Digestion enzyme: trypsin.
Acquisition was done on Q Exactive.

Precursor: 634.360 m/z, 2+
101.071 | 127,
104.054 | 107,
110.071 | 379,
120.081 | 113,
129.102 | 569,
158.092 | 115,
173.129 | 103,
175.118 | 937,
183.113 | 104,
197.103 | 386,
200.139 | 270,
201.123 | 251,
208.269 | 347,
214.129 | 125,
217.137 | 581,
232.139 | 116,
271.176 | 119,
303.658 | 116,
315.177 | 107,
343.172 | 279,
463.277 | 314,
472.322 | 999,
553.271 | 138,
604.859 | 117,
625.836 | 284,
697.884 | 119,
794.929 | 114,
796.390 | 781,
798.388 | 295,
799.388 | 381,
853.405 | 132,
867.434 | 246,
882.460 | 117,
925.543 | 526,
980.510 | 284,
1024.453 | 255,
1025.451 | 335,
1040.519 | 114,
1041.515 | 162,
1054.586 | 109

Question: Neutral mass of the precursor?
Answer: It comes to 1266.705 Da, via (m/z − 1.00728) × 2.

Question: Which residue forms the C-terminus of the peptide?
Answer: It is arginine (R).

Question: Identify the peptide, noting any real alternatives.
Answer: GREPQIDALLR (confident, 99%)

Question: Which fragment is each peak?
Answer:
175.118 y1
472.322 y4
925.543 y8
463.277 y8^2
1054.586 y9
214.129 b2
343.172 b3
796.390 b7
867.434 b8
980.510 b9
158.092 y1-17
271.176 y2-17
197.103 b2-17
315.177 a3
101.071 imm(Q)

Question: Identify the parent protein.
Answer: oligopeptidase A (prlC, A0AAE8NKP7, Burkholderia cepacia), residues 707 to 717; it is shared, with other genes numbering 14.

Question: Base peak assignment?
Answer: The m/z 472.322 peak is y4, meaning the last 4 residues (ALLR), charge 1+.

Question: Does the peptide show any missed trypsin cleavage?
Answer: 1, after R2.

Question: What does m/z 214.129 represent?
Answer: m/z: 214.129 | Ion: b2 | Description: the first 2 residues (GR), charge 1+